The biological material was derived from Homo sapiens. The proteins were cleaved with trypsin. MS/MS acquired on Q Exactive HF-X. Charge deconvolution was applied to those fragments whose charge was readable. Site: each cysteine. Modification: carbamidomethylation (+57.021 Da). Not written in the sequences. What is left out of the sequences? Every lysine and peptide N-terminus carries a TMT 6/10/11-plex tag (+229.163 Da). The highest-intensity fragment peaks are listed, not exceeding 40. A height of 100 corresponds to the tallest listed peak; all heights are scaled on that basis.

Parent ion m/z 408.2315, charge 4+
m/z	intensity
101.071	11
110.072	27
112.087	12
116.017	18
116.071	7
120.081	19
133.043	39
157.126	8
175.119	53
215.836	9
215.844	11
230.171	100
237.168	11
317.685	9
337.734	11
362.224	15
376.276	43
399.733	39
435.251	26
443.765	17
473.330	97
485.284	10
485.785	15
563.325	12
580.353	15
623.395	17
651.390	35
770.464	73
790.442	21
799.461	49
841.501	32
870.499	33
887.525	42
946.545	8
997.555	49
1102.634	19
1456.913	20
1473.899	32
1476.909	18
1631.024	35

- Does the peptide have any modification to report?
  No, none to report.

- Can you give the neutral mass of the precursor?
  Neutral mass = 4 × (m/z − 1.00728) = 1628.897 Da.

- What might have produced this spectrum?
  RGHAFAQCPK
Match confidence: 0.99

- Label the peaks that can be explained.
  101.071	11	imm. Q
110.072	27	imm. H
112.087	12	imm. R-NH3
116.017	18	?
116.071	7	?
120.081	19	imm. F
133.043	39	imm. C(cam)
157.126	8	?
175.119	53	?
215.836	9	?
215.844	11	?
230.171	100	whole tag
237.168	11	y2^2+
317.685	9	b4-NH3^2+
337.734	11	?
362.224	15	?
376.276	43	y1
399.733	39	b5^2+
435.251	26	b6^2+
443.765	17	?
473.330	97	y2
485.284	10	?
485.785	15	?
563.325	12	b3-NH3
580.353	15	b3
623.395	17	a4
651.390	35	b4
770.464	73	?
790.442	21	?
799.461	49	?
841.501	32	?
870.499	33	?
887.525	42	?
946.545	8	?
997.555	49	b7
1102.634	19	?
1456.913	20	?
1473.899	32	?
1476.909	18	?
1631.024	35	?

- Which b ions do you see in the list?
  b3, b4, b5, b6 and b7.

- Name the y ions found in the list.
  y1 and y2.

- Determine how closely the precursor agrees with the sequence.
  The calculated value is m/z 408.2317, and the resulting error is -0.4 ppm.

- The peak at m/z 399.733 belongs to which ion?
  Assignment for m/z 399.733: b5^2+, i.e. the first 5 residues (RGHAF), charge 2+.